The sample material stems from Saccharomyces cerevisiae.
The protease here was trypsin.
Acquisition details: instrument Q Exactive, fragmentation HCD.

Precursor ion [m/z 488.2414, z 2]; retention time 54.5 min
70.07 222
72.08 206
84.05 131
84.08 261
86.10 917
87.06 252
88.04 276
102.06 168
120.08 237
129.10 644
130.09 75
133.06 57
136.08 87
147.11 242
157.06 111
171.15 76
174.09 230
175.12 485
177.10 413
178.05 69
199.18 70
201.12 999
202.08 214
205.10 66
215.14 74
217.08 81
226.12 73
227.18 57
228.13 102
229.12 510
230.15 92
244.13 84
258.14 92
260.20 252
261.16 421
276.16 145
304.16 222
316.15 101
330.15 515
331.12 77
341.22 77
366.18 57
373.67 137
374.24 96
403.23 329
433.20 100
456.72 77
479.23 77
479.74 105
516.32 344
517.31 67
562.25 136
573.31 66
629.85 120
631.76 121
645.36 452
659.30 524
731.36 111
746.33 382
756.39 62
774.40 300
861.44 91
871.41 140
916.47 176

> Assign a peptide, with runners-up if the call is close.
NSEEIVER
Confidence: 99%
Runners-up: none in contention

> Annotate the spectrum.
72.08: imm. V | 84.05: imm. E-H2O | 86.10: imm. L/I | 87.06: a1 | 102.06: imm. E | 174.09: a2 | 175.12: y1 | 202.08: b2 | 304.16: y2 | 331.12: b3 | 403.23: y3 | 516.32: y4 | 645.36: y5 | 756.39: y6-H2O | 774.40: y6 | 861.44: y7

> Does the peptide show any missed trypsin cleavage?
No site was missed.